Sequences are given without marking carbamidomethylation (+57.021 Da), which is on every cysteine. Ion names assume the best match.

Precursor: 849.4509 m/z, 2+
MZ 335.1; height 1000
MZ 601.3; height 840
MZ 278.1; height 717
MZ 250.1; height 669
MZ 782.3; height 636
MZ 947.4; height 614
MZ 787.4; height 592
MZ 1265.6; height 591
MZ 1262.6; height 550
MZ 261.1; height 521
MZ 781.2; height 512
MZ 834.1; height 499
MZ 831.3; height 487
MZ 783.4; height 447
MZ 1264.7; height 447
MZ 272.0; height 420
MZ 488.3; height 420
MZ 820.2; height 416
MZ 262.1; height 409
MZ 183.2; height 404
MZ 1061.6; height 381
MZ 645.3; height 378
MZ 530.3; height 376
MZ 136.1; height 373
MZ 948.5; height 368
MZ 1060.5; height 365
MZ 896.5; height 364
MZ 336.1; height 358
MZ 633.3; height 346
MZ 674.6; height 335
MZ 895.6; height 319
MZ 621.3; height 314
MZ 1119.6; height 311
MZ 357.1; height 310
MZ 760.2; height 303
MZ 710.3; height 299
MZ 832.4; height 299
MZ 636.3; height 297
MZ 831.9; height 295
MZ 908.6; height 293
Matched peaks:
  261.1 y2 +NK
  530.3 y5 +LGV
  645.3 y6 +D
  782.3 y7 +H
  895.6 y8 +L
  1264.7 y12
  633.3 y12^2
  278.1 b2 +NY
  335.1 b3 +G
  250.1 a2
  136.1 imm(Y)
Peptide call: NYGVGAQILHDLGVNK
Confidence in the match: 0.99
Modified residues: none | Error: -1.4 ppm | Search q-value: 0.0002 | Protein's organism: Trichodesmium erythraeum | Observed mass: 1696.887 Da

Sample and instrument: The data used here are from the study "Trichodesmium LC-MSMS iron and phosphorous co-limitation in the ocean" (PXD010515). In terms of species, the sample is from Trichodesmium erythraeum IMS101. Sample details: strain: IMS101. Proteolytic enzyme: trypsin. Spectra from Orbitrap Fusion. Fragments were measured at unit resolution, so match them within 0.5 m/z.